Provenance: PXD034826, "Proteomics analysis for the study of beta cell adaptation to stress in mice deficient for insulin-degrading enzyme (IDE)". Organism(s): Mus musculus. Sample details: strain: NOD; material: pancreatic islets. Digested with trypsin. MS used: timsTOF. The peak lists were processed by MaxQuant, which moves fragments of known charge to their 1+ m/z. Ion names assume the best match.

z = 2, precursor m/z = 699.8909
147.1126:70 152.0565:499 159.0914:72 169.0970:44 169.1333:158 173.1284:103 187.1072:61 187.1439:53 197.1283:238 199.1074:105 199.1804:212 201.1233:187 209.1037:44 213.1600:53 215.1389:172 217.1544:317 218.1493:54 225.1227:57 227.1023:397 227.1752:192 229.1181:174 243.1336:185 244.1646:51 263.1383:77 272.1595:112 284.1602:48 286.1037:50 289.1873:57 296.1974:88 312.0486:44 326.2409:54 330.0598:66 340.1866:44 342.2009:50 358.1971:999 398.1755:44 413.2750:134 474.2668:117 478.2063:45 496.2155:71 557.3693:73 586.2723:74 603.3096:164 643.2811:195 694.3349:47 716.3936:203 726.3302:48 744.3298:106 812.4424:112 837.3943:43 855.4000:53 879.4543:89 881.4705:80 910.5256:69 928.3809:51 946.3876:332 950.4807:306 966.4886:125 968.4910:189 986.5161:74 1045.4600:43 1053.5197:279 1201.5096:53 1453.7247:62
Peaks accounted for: y2 (217.1544) | y4 (413.2750) | b2 (227.1752) | b3 (326.2409) | b7 (812.4424) | b9 (986.5161) | b8-18 (881.4705) | b9-18 (968.4910) | a2 (199.1804)
Ranking:
1. ILVEDELSSPVVV [0.80]
2. something else [0.20]
Neutral mass: 1397.767 Da